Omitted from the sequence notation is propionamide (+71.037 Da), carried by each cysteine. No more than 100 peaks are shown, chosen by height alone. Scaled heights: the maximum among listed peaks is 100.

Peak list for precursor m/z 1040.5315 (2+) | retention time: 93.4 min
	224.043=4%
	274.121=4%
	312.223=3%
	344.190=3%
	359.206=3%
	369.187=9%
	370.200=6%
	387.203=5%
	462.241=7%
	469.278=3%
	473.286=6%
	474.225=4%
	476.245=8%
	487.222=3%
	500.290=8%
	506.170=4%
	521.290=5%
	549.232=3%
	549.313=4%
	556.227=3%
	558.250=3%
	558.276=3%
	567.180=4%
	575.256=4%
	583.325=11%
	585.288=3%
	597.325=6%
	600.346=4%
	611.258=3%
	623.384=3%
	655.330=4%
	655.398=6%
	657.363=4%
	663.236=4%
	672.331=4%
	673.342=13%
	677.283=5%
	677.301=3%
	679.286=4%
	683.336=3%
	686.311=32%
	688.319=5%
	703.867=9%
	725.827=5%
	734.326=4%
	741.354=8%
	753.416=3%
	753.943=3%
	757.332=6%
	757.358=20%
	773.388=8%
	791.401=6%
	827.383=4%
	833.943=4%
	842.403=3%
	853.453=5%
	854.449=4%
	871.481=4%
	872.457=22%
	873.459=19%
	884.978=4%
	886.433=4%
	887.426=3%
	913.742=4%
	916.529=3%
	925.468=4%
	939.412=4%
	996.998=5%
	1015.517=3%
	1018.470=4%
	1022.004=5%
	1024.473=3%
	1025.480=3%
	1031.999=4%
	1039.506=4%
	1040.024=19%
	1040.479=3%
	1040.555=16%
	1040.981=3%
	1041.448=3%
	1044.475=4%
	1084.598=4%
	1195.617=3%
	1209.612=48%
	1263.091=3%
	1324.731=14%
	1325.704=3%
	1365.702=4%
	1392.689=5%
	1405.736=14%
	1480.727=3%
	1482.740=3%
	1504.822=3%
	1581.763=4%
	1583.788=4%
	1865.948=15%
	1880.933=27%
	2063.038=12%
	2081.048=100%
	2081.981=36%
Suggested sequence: ISWLTNGVPIEIAPDDPSR
Match confidence: 0.90
Modified residues: none | Mass error: -7.3 ppm | Share of listed intensity explained: 20% | Bonds covered: 8 of 18 | From protein: Neuronal cell adhesion molecule (NRCAM, Q92823) | Taxon: Homo sapiens
Assigned peaks: {"359.206": "y3", "369.187": "b3-H2O", "387.203": "b3", "474.225": "y4", "500.290": "b4", "583.325": "b5-H2O", "686.311": "y6", "757.358": "y7", "853.453": "b8-H2O", "871.481": "b8", "1209.612": "y11", "1365.702": "y13"}

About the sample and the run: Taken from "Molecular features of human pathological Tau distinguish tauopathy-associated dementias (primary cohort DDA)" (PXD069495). Sampled organism(s): Homo sapiens. Conditions of this sample: material: cerebral cortex; clinical group: Alzheimer disease; extract: sarkosyl-insoluble fraction. The enzyme used for digestion was trypsin. Run on timsTOF Pro.